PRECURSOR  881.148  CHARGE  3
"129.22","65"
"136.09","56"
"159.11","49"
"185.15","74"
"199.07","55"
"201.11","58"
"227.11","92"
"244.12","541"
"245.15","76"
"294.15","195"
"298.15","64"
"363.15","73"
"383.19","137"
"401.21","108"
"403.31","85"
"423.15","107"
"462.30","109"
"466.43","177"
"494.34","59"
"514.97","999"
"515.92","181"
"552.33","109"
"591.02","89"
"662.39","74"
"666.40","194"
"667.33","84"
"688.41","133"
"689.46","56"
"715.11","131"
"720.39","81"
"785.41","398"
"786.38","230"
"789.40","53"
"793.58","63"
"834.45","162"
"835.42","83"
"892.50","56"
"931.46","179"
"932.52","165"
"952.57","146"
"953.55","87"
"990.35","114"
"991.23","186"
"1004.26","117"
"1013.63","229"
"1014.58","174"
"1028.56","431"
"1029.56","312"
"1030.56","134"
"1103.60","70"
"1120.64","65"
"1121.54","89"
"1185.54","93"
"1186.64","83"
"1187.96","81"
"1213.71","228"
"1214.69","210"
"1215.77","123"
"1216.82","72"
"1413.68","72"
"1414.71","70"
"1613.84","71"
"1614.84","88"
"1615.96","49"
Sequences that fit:
1. SLPPVPAPPPFLPSSEPPPAPPLDPK	90%
Calculated monoisotopic mass: 2640.4203 Da
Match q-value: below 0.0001
Taxon: Mus musculus
Labelled peaks:
y1-H2O+: 129.22
b2+: 201.11
y2-NH3+: 227.11
y2+: 244.12
b3+: 298.15
y9++: 466.43
b5+: 494.34
y10++: 514.97
y5-NH3+: 552.33
b7+: 662.39
y6+: 666.40
y6+ M+1: 667.33
y14++: 715.11
y7-NH3+: 720.39
y8+: 834.45
y8+ M+1: 835.42
y9+: 931.46
y19++: 990.35
y10+: 1028.56
y10+ M+1: 1029.56
b12+: 1213.71
b12+ M+1: 1214.69
b16+: 1613.84
b16+ M+1: 1614.84

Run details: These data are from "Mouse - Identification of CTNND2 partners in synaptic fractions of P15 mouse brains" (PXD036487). Derived from Mus musculus. Recorded for this sample: strain: Swiss; material: brain synaptic membrane fraction; time: postnatal day 15. Proteolytic enzyme: trypsin. The spectra come from Orbitrap Fusion, and fragmentation was by HCD. Fragment m/z values are accurate only to about 0.5.